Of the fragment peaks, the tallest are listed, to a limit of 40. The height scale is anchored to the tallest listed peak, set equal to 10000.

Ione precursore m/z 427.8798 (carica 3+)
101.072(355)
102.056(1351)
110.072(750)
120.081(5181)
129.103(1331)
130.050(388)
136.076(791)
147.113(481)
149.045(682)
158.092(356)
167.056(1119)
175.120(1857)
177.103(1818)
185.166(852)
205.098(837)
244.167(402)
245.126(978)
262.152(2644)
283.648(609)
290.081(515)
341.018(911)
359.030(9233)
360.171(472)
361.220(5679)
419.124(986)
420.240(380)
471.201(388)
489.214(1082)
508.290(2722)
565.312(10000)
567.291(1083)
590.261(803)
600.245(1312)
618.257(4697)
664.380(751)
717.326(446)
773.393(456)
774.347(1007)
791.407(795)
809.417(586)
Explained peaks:
- y1, 175.12
- y2, 262.15
- y3, 361.22
- y4, 508.29
- y5, 565.31
- y6, 664.38
- b3, 360.17
- b4, 489.21
- b5, 618.26
- b6, 717.33
- b7, 774.35
- y1-NH3, 158.09
- y2-NH3, 245.13
- b4-H2O, 471.20
- b5-H2O, 600.25
- a5, 590.26
- int. GF-CO, 177.10
- int. GF, 205.10
- int. C[Carbamidomethyl]E, 290.08
- int. C[Carbamidomethyl]EE, 419.12
- E immonium, 102.06
- F immonium, 120.08
Match: KAC[Carbamidomethyl]EEVGFVSR, probability 99%
Chemical formula: C54H88N16O18S
Calculated monoisotopic mass: 1280.6183 Da
Explained intensity: 68%
Source protein: Bifunctional protein FolD (folD, A0A427KPL3)
Residues: 56-66
Organism: Enterobacter cloacae
Observed mass: 1280.618 Da
Residues whose order the peaks leave open: K1-C3

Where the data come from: Source organism: Enterobacter cloacae. Conditions of this sample: strain: ATCC 23355; material: cell lysate; extract: streptavidin enrichment of click-labelled proteins. Digestion protease: trypsin. Data were collected on Q Exactive Plus. The software merged each recognised isotope cluster into one peak at charge 1.